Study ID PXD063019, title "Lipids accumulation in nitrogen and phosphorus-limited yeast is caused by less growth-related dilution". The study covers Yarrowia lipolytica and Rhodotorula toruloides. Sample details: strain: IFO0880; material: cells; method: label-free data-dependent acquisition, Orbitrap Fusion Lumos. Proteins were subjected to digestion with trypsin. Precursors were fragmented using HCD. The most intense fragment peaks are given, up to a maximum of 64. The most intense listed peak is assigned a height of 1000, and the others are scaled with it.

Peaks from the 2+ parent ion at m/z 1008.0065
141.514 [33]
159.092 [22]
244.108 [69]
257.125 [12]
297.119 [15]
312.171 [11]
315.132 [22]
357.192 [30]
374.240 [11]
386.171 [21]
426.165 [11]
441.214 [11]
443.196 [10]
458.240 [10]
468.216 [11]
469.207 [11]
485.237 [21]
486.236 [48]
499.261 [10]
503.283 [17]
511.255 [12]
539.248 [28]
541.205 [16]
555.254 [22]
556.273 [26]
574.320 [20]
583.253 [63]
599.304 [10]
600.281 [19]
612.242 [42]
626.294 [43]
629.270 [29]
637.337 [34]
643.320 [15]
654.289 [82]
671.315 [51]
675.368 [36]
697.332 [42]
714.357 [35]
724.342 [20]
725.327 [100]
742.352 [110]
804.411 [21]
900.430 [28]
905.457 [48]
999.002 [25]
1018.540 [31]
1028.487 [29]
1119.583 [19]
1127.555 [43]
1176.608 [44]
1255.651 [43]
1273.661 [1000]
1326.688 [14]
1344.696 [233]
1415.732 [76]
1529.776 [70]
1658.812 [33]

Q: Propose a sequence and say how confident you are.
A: WGIENAAPGTLTETAEQVK
Certainty: confident

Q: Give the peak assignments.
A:
- y(3)+, 374.240
- y(4)+, 503.283
- y(5)+, 574.320
- y(6)+, 675.368
- y(7)+, 804.411
- y(8)+, 905.457
- y(9)+, 1018.540
- y(10)+, 1119.583
- y(11)+, 1176.608
- y(12)+, 1273.661
- y(12)++, 637.337
- y(13)+, 1344.696
- y(14)+, 1415.732
- y(15)+, 1529.776
- y(16)+, 1658.812
- b(2)+, 244.108
- b(3)+, 357.192
- b(4)+, 486.236
- b(5)+, 600.281
- b(6)+, 671.315
- b(7)+, 742.352
- y(12)-H2O+, 1255.651
- y(13)-H2O+, 1326.688
- b(5)-NH3+, 583.253
- b(6)-NH3+, 654.289
- b(7)-H2O+, 724.342
- b(7)-NH3+, 725.327
- a(4)+, 458.240
- a(6)+, 643.320
- a(7)+, 714.357
- p-H2O++, 999.002
- int(NAA), 257.125
- int(ENA-H2O), 297.119
- int(ENA), 315.132
- int(PGTLTE), 599.304
- W immonium, 159.092